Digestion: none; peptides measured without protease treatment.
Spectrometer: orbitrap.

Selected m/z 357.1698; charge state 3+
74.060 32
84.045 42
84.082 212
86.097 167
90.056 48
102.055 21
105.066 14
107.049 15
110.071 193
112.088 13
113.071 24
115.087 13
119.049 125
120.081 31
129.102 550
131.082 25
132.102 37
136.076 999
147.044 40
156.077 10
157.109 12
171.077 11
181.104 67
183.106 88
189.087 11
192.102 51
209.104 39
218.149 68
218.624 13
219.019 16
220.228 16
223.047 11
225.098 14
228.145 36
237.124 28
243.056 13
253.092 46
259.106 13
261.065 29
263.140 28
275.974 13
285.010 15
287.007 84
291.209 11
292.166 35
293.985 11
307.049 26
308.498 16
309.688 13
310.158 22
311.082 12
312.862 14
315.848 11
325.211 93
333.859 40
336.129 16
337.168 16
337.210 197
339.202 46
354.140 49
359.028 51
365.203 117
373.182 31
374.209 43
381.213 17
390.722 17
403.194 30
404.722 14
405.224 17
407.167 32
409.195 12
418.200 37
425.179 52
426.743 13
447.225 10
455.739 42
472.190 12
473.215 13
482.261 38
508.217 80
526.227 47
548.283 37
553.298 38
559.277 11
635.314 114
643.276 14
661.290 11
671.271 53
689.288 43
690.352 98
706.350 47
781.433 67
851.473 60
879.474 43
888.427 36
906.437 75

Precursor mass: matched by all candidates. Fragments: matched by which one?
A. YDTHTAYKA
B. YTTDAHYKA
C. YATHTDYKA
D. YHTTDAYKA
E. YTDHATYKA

Option E: YTDHATYKA.

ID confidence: 99%
Assignments:
- 74.06: immonium T
- 84.08: immonium K-NH3
- 90.06: y1
- 110.07: immonium H
- 136.08: immonium Y
- 218.15: y2
- 237.12: a2
- 259.11: b4 2+
- 336.13: int TDH-H2O
- 337.17: y6-NH3 2+
- 354.14: int TDH
- 381.21: y3
- 403.19: y7 2+
- 425.18: int TDHA
- 473.22: int HATY
- 482.26: y4
- 553.30: y5
- 661.29: a6
- 671.27: b6-H2O
- 689.29: b6
- 690.35: y6
- 888.43: y8-H2O
- 906.44: y8